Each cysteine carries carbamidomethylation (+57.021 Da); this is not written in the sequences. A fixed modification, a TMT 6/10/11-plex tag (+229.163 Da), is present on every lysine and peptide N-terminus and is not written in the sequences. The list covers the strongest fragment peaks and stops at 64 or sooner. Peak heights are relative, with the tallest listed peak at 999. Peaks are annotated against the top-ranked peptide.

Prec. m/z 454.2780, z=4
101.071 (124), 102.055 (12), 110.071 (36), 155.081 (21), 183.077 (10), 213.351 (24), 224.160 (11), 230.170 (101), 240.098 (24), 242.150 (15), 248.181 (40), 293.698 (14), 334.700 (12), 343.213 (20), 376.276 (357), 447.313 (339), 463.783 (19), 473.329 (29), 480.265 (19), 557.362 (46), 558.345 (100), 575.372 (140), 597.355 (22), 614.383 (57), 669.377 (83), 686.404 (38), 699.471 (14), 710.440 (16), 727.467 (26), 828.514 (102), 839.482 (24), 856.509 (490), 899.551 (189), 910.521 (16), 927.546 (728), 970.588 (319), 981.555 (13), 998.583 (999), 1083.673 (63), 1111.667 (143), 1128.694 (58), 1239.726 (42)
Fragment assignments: 376.276 y1 +K, 447.313 y2 +A, 224.160 y2 2+, 575.372 y3 +Q, 614.383 b3 +RVE, 727.467 b4 +L, 856.509 b5 +E, 927.546 b6 +A, 998.583 b7 +A, 1111.667 b8 +L, 1239.726 b9 +Q, 557.362 y3-H2O, 558.345 y3-NH3, 686.404 y4-NH3, 597.355 b3-NH3, 710.440 b4-NH3, 839.482 b5-NH3, 910.521 b6-NH3, 981.555 b7-NH3, 699.471 a4, 828.514 a5, 899.551 a6, 970.588 a7, 1083.673 a8, 242.150 int. LQ, 101.071 immonium Q, 102.055 immonium E, 230.170 intact tag
Ranked matches:
1. RVELEAALQQAK	near certain, 99%
PTMs: only the fixed ones
Formula: C74[13C]8H142N20[15N]2O23
Calculated mass: 1813.0827 Da
Precursor error: +0.1 ppm
Backbone bonds with an ion: 9 of 11

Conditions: The origin of the sample is Homo sapiens. Sample conditions: material: esophageal biopsy; multiplexed: Barrett's esophagus, paired adjacent normal and non-Barrett's control biopsies. Enzyme: trypsin. Instrument | Q Exactive HF-X. Multiply charged fragments may be listed at their singly charged m/z, since the data were charge-deconvoluted.